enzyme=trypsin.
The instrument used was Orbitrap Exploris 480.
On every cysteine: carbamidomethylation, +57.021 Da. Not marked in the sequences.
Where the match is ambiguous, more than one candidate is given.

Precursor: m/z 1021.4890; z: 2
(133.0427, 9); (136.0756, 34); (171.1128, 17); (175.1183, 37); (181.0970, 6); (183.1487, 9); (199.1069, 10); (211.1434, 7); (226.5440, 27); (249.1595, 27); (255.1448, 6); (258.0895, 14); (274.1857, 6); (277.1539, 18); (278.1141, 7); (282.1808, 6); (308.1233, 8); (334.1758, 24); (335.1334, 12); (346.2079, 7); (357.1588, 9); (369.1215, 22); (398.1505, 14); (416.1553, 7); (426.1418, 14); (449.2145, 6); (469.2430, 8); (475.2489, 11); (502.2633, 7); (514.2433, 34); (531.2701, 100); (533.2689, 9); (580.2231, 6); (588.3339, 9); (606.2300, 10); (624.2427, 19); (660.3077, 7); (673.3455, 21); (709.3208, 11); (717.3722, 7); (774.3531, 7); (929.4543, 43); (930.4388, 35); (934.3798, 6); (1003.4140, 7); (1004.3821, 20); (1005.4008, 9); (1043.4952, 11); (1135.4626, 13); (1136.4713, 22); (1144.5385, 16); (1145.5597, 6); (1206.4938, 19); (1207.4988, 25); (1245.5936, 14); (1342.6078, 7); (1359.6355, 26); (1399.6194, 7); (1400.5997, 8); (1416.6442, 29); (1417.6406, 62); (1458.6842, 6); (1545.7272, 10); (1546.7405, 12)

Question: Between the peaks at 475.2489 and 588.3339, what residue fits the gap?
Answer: The separation is 113.0850, consistent with leucine or isoleucine (L/I) at residue mass 113.0841.

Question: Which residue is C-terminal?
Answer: K = lysine.

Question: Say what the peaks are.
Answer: 346.2079 (y3), 475.2489 (y4), 588.3339 (y5), 717.3722 (y6), 929.4543 (y8), 1043.4952 (y9), 1144.5385 (y10), 1245.5936 (y11), 1359.6355 (y12), 1545.7272 (y14), 277.1539 (b2), 334.1758 (b3), 1342.6078 (y12-NH3), 249.1595 (a2), 308.1233 (internal GYS), 136.0756 (imm. Y), 1546.7405 (y14 13C)

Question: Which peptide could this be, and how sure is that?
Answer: YLGYSVNTTNPDEIEQAK
P(correct): 99%

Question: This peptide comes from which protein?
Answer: Spermidine/putrescine-binding periplasmic protein (Ferpe_1698, H9UE12), residues 178 to 195.

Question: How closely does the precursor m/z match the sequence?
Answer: Theoretical m/z = 1021.4893, thus error = -0.3 ppm.